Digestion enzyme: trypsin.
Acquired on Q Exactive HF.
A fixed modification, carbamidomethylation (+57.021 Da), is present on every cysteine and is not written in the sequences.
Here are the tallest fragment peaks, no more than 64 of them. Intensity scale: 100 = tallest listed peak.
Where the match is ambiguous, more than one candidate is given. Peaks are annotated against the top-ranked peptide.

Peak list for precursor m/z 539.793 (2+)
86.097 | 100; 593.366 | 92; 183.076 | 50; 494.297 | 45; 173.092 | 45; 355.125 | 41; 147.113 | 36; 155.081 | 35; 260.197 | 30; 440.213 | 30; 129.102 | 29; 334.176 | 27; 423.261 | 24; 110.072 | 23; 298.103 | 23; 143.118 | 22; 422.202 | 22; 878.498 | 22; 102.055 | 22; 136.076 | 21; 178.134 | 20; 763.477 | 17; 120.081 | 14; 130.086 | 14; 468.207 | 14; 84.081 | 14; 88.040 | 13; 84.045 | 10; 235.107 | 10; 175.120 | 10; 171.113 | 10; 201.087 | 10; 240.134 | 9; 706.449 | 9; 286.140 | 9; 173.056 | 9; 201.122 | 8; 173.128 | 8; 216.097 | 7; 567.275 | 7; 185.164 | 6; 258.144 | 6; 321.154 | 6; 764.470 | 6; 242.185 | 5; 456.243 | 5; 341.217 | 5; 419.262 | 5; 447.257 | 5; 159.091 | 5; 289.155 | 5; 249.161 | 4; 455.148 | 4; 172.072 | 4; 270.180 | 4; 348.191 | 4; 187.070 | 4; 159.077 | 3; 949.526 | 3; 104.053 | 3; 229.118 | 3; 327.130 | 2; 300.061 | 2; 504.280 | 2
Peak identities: 147.113 [y1], 260.197 [y2], 423.261 [y3], 494.297 [y4], 593.366 [y5], 706.449 [y6], 763.477 [y7], 878.498 [y8], 949.526 [y9], 201.087 [b2], 129.102 [y1-18], 130.086 [y1-17], 242.185 [y2-18], 183.076 [b2-18], 298.103 [b3-18], 355.125 [b4-18], 468.207 [b5-18], 567.275 [b6-18], 102.055 [a1], 173.092 [a2], 143.118 [int(GI-28)], 159.077 [int(AD-28)], 171.113 [int(GI)], 173.056 [int(DG)], 187.070 [int(AD)], 235.107 [int(AY)], 270.180 [int(GIV)], 286.140 [int(DGI)], 334.176 [int(VAY)], 341.217 [int(GIVA)], 348.191 [int(AYL)], 447.257 [int(IVAY)], 84.045 [Imm-E-18], 84.081 [Imm-K-17], 86.097 [Imm-L/I], 88.040 [Imm-D], 136.076 [Imm-Y]
Putative peptide: EADGIVAYLK, probability 50%; EADGIVAYIK, probability 50%
I/L variants: identical fragment masses.
Neutral mass: 1077.571 Da